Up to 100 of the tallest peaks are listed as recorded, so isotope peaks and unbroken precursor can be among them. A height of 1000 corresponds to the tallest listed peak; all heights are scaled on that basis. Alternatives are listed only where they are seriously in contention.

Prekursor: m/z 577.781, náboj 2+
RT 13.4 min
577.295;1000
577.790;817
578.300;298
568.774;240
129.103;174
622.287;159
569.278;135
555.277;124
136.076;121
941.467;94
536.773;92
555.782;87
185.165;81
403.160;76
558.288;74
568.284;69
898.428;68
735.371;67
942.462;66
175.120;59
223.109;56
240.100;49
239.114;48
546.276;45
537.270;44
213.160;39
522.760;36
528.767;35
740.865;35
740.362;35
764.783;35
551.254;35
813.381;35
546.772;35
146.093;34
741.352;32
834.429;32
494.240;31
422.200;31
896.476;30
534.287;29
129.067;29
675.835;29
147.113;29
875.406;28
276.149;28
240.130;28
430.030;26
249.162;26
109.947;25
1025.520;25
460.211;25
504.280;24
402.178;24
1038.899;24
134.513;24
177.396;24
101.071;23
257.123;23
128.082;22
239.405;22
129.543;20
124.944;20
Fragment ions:
101.07	a1
129.10	y1-H2O
136.08	immonium Y
147.11	y1
239.11	b2-H2O
240.10	b2-NH3
257.12	b2
402.18	b3-H2O
403.16	b3-NH3
422.20	y3
551.25	y4
558.29	y5-CH4SO
568.77	p-H2O++
569.28	p-H2O++ iso1
622.29	y5
735.37	y6
898.43	y7
Call: QQYLAEM[Oxidation]QK 99%
PTMs: oxidation on M7 | Molecular formula: C49H79N13O17S | Theoretical neutral mass: 1153.5438 Da | Bonds covered: 6 of 8 | Protein: ATP synthase subunit b (atpF, A0A1M6HP03) | Neutral mass: 1153.547 Da | Order not fixed by the main ion series: M7-Q8

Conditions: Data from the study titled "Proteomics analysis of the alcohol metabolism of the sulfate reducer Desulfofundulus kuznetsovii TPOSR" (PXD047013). Source organism: Desulfofundulus sp. TPOSR. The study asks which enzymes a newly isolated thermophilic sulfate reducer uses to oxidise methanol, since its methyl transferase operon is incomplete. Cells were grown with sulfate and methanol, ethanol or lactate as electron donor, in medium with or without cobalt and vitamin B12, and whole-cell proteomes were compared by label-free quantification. The digestion used trypsin. The measurements used Orbitrap Exploris 480 as the mass spectrometer and HCD for fragmentation.